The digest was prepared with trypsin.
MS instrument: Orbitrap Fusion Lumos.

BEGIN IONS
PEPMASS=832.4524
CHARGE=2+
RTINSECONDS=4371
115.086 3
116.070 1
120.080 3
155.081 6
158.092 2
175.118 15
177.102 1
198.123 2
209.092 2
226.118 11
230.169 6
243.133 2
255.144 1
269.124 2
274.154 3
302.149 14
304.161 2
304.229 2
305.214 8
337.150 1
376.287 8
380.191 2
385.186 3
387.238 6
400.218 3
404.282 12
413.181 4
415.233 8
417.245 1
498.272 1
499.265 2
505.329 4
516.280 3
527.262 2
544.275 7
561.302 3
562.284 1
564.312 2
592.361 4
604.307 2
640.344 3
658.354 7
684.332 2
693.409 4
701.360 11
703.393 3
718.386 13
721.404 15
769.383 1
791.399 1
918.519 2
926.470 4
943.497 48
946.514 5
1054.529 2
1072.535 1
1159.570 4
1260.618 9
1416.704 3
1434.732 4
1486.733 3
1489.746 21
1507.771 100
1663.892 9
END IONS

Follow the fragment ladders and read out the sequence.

The precursor at m/z 832.4524, charge 2+, has a neutral mass of 1662.890 Da.

y ladder from the C-terminus, baseline water + proton = 19.018:
y1 175.118: +156.100 = R
y2 304.161: +129.043 = E
y3 417.245: +113.084 = L/I
y4 564.312: +147.067 = F
y6 718.386: +154.074 = possibly G + P (order not shown)
y8 943.497: +225.111 = possibly P + Q (order not shown)
y9 1072.535: +129.038 = E
y10 1159.570: +87.035 = S
y11 1260.618: +101.048 = T
Between the last y ion and the whole peptide (MH+): 403.28 = V with the terminal +304.21

b series, reading in from the N-terminus, initial value a proton (1.007):
b1 404.282: +403.275 = V with the terminal +304.21
b2 505.329: +101.047 = T
b3 592.361: +87.032 = S
b4 721.404: +129.043 = E
b6 946.514: +225.110 = possibly P + Q (order not shown)

That gives (tmtpro)-VTSE<gap 225.110><gap 154.074>FLER; these steps do not settle the rest. Each L may be isoleucine.

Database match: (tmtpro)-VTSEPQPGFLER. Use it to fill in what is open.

- PQ: calculated 225.111, observed 225.110
- PG: calculated 154.074, observed 154.074
The whole peptide comes to 1662.890 Da, against 1662.890 measured.

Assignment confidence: 0.99
Peak annotations:
* 175.12 = y1 +R
* 304.16 = y2 +E
* 417.25 = y3 +L
* 564.31 = y4 +F
* 718.39 = y6 +PG
* 943.50 = y8 +PQ
* 1072.54 = y9 +E
* 1159.57 = y10 +S
* 1260.62 = y11 +T
* 404.28 = b1 +(tmtpro)-V
* 505.33 = b2 +T
* 592.36 = b3 +S
* 721.40 = b4 +E
* 946.51 = b6 +PQ
* 158.09 = y1-NH3
* 400.22 = y3-NH3
* 604.31 = y5-NH3
* 701.36 = y6-NH3
* 926.47 = y8-NH3
* 1054.53 = y9-H2O
* 703.39 = b4-H2O
* 376.29 = a1
* 693.41 = a4
* 918.52 = a6
* 1663.89 = p
* 302.15 = int PGF
* 380.19 = int PQPG
* 415.23 = int PGFL
* 527.26 = int PQPGF
* 544.28 = int PGFLE
* 640.34 = int PQPGFL
* 120.08 = immonium F
* 305.21 = tag ion